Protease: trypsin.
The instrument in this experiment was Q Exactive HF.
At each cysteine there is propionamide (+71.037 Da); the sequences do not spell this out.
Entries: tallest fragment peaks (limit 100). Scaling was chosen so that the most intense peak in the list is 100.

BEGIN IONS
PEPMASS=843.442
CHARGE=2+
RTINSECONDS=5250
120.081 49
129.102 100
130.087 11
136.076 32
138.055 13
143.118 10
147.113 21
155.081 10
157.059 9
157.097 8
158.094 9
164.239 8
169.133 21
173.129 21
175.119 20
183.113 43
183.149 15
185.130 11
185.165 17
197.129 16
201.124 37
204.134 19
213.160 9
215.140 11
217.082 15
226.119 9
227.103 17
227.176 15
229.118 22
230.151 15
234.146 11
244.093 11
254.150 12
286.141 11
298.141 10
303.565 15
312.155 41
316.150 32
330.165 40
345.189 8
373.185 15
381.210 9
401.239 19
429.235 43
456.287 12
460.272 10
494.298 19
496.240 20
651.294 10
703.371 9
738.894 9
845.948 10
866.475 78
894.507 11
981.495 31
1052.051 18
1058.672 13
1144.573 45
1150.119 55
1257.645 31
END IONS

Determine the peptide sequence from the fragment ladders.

The neutral mass is 1684.869 Da for the 2+ precursor at m/z 843.442.

y ladder, read from the C-terminal end, beginning with water plus a proton (19.018):
y1 147.113: +128.095 = K
y2 234.146: +87.033 = S
y3 381.210: +147.064 = F
y4 494.298: +113.088 = L/I
y ion 866.475: +372.177 = maybe W + W
y ion 981.495: +115.020 = D
y ion 1144.573: +163.078 = Y
y ion 1257.645: +113.072 = L/I
Step from the last y ion to MH+: 428.23 = residues not identified by this step

b series, reading in from the N-terminus, initial value a proton (1.007):
b2 201.124: +200.117 = a gap that may be L/I + S, or T + V (this step gives no order)
b3 330.165: +129.041 = E
b4 429.235: +99.070 = V

These singly charged ions give only part of the sequence: {200.117}EVLYD{372.177}LFSK. Leu and Ile weigh the same, so both are written L.

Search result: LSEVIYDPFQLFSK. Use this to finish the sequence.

Gap 200.117 -> LS (200.116)
Gap 372.177 -> PFQ (372.180)
Peptide mass: 1684.871 Da (calculated).

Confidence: 0.99
Explained peaks: 147.11 y1; 234.15 y2; 381.21 y3; 494.30 y4; 866.48 y7; 981.50 y8; 1144.57 y9; 1257.65 y10; 201.12 b2; 330.17 b3; 429.24 b4; 129.10 y1-H2O; 130.09 y1-NH3; 183.11 b2-H2O; 312.16 b3-H2O; 173.13 a2; 401.24 a4; 185.17 int. VI-CO; 213.16 int. VI; 217.08 int. SE; 229.12 int. EV; 298.14 int. SEV-H2O; 316.15 int. SEV; 373.19 int. PFQ; 120.08 imm F; 136.08 imm Y